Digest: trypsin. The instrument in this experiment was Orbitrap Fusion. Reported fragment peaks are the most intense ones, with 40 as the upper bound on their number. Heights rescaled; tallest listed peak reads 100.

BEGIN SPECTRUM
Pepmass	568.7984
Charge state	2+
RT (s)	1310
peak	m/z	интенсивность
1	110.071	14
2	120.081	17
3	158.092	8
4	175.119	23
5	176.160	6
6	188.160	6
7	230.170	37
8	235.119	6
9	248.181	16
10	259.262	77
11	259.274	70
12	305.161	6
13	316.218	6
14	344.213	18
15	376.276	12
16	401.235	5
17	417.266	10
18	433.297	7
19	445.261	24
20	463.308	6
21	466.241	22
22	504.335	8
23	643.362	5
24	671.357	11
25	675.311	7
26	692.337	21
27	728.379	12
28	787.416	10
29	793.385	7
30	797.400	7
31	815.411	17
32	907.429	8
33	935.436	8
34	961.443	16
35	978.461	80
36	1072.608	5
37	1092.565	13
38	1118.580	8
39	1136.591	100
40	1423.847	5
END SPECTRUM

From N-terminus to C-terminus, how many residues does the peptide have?
Residues: 8.

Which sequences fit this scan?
{"[TMT6plex]-NTPEGSFR": "near certain"}

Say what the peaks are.
175.119 y1 | 466.241 y4 | 692.337 y6 | 793.385 y7 | 344.213 b1 | 445.261 b2 | 671.357 b4 | 728.379 b5 | 815.411 b6 | 158.092 y1-NH3 | 305.161 y2-NH3 | 675.311 y6-NH3 | 797.400 b6-H2O | 316.218 a1 | 417.266 a2 | 643.362 a4 | 787.416 a6 | 1136.591 p | 120.081 imm F | 230.170 intact tag

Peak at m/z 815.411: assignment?
The identity of the m/z 815.411 peak is b6: the first 6 residues (NTPEGS), charge 1+.